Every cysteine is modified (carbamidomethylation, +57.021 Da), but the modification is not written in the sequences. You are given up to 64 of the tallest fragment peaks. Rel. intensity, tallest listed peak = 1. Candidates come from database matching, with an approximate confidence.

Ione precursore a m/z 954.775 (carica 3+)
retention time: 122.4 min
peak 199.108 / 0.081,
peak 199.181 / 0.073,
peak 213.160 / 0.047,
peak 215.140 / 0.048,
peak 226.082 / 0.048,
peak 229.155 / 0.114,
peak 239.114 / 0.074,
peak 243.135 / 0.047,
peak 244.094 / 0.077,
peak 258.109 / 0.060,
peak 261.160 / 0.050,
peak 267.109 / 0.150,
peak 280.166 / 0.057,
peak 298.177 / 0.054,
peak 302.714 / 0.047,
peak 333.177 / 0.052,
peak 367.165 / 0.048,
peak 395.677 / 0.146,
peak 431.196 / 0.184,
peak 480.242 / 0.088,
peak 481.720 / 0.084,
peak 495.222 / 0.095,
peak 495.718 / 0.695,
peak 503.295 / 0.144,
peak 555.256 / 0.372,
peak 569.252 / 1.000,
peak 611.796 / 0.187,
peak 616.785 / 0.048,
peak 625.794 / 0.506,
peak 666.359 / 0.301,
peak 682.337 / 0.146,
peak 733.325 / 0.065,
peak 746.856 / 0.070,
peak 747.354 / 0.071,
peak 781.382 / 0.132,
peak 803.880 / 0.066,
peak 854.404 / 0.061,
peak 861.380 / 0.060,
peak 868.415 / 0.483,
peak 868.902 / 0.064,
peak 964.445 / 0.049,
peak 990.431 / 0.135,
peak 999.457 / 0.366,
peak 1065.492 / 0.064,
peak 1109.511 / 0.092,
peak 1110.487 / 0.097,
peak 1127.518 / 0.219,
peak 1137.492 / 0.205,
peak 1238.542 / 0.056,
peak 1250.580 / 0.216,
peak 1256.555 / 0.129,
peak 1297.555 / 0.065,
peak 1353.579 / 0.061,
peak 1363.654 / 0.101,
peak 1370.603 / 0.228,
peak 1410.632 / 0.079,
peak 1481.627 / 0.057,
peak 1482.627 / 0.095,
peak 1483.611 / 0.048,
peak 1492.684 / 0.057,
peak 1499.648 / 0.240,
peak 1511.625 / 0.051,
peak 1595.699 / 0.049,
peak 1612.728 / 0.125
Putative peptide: HELDTHGAEFLIENEQMSDYSQIR (confident)
Formula: C122H184N34O44S
Share of listed intensity explained: 86%
Bonds covered: 17 of 23
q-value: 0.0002
Observed mass: 2861.303 Da
Fragment assignments:
peak 199.108 / 0.081 = none,
peak 199.181 / 0.073 = none,
peak 213.160 / 0.047 = none,
peak 215.140 / 0.048 = int(EL-28),
peak 226.082 / 0.048 = int(EN-18),
peak 229.155 / 0.114 = none,
peak 239.114 / 0.074 = a2,
peak 243.135 / 0.047 = int(EL),
peak 244.094 / 0.077 = int(EN),
peak 258.109 / 0.060 = int(EQ),
peak 261.160 / 0.050 = int(FL),
peak 267.109 / 0.150 = b2,
peak 280.166 / 0.057 = none,
peak 298.177 / 0.054 = none,
peak 302.714 / 0.047 = none,
peak 333.177 / 0.052 = none,
peak 367.165 / 0.048 = b6^2+,
peak 395.677 / 0.146 = b7^2+,
peak 431.196 / 0.184 = b8^2+,
peak 480.242 / 0.088 = none,
peak 481.720 / 0.084 = none,
peak 495.222 / 0.095 = b4,
peak 495.718 / 0.695 = b9^2+,
peak 503.295 / 0.144 = y4,
peak 555.256 / 0.372 = y9-18^2+,
peak 569.252 / 1.000 = b10^2+,
peak 611.796 / 0.187 = none,
peak 616.785 / 0.048 = b11-18^2+,
peak 625.794 / 0.506 = b11^2+,
peak 666.359 / 0.301 = y5,
peak 682.337 / 0.146 = b12^2+,
peak 733.325 / 0.065 = b6,
peak 746.856 / 0.070 = b13^2+,
peak 747.354 / 0.071 = b13^2+ 13C,
peak 781.382 / 0.132 = y6,
peak 803.880 / 0.066 = b14^2+,
peak 854.404 / 0.061 = y14-18^2+,
peak 861.380 / 0.060 = b8,
peak 868.415 / 0.483 = y7,
peak 868.902 / 0.064 = none,
peak 964.445 / 0.049 = none,
peak 990.431 / 0.135 = b9,
peak 999.457 / 0.366 = y8,
peak 1065.492 / 0.064 = y18^2+,
peak 1109.511 / 0.092 = y9-18,
peak 1110.487 / 0.097 = y9-17,
peak 1127.518 / 0.219 = y9,
peak 1137.492 / 0.205 = b10,
peak 1238.542 / 0.056 = y10-18,
peak 1250.580 / 0.216 = b11,
peak 1256.555 / 0.129 = y10,
peak 1297.555 / 0.065 = none,
peak 1353.579 / 0.061 = y11-17,
peak 1363.654 / 0.101 = b12,
peak 1370.603 / 0.228 = y11,
peak 1410.632 / 0.079 = none,
peak 1481.627 / 0.057 = y12-18,
peak 1482.627 / 0.095 = y12-17,
peak 1483.611 / 0.048 = none,
peak 1492.684 / 0.057 = none,
peak 1499.648 / 0.240 = y12,
peak 1511.625 / 0.051 = none,
peak 1595.699 / 0.049 = y13-17,
peak 1612.728 / 0.125 = y13

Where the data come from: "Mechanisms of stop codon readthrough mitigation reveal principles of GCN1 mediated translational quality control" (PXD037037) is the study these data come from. The study's record names Caenorhabditis elegans and Homo sapiens. The protease here was trypsin. The peptide ions were fragmented by HCD; the mass spectrometer was Q Exactive HF.